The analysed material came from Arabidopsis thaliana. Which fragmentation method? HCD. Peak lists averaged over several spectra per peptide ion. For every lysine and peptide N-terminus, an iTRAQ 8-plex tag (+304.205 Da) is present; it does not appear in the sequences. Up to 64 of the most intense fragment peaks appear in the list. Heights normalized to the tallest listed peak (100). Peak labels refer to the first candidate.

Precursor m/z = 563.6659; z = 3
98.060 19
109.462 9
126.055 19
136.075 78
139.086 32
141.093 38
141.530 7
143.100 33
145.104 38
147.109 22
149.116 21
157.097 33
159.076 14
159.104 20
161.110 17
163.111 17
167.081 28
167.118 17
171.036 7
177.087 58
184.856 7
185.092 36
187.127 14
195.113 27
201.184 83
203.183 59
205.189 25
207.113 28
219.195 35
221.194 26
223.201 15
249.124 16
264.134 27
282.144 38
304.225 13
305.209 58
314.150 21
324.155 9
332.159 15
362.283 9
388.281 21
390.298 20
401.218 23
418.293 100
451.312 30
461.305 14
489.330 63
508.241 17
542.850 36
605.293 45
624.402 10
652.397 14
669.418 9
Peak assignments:
177.087 → y2
324.155 → y3
508.241 → y5
605.293 → y6
418.293 → b1
489.330 → b2
652.397 → b3
542.850 → b4 2+
159.076 → y2-H2O
390.298 → a1
624.402 → a3
264.134 → internal PPS-H2O
282.144 → internal PPS
314.150 → internal PSF-H2O
332.159 → internal PSF
136.075 → immonium Y
305.209 → whole tag
Sequences that fit:
1) IAYKPPSFTG (99%)
Molecular formula: C66[13C]14H125N17[15N]2O20; Theoretical neutral mass: 1687.9759 Da; Matched intensity: 42%; Backbone bonds with an ion: 7 of 9